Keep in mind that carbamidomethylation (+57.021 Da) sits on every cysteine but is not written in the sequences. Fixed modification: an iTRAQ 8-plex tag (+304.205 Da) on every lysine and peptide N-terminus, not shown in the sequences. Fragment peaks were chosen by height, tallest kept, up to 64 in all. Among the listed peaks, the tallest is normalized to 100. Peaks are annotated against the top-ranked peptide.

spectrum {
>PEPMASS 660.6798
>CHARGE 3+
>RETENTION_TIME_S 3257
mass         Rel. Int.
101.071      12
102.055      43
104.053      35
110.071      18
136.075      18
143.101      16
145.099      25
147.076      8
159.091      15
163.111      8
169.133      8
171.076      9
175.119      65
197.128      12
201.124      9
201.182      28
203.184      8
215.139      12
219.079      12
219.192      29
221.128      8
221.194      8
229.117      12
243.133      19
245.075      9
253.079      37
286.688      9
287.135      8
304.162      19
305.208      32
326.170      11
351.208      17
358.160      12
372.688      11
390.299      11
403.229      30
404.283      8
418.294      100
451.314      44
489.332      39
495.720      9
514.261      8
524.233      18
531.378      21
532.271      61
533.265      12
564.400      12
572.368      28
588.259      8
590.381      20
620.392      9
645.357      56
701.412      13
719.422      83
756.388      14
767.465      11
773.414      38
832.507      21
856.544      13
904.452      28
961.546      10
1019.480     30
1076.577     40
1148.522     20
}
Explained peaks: 175.119 y1 +R, 304.162 y2 +E, 403.229 y3 +V, 532.271 y4 +E, 645.357 y5 +I, 773.414 y6 +Q, 904.452 y7 +M, 1019.480 y8 +D, 1148.522 y9 +E, 418.294 b1 +I, 489.332 b2 +A, 590.381 b3 +T, 719.422 b4 +E, 832.507 b5 +L, 961.546 b6 +E, 1076.577 b7 +D, 287.135 y2-NH3, 514.261 y4-H2O, 756.388 y6-NH3, 572.368 b3-H2O, 701.412 b4-H2O, 390.299 a1, 201.124 internal-EV-CO, 215.139 internal-EL-CO, 229.117 internal-EV, 243.133 internal-EL, 245.075 internal-ED, 358.160 internal-LED, 101.071 Q immonium, 102.055 E immonium, 104.053 M immonium
Match: IATELEDMQIEVER 99%
PTMs: only the fixed ones
Molecular formula: C77[13C]7H142N21[15N]O30S
Monoisotopic mass: 1979.0188 Da
Error: -0.6 ppm
Explained intensity: 64%
Bonds covered: 13 of 13
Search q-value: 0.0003
Source protein: Paramyosin (C7M84_008709, A0A3R7M4R5)
Organism: Penaeus vannamei
Precursor neutral mass: 1979.018 Da
Stretches of unproven order: none

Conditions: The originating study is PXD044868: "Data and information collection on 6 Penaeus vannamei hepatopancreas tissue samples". The biological material was derived from Penaeus vannamei. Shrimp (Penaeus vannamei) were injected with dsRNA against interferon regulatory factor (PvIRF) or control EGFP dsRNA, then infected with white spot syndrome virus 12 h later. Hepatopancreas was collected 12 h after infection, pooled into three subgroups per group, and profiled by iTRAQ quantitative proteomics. Sample details: material: hepatopancreas; treatment: white spot syndrome virus infection; time: 12 h post infection. Proteins were digested with trypsin. Measured on Q Exactive HF.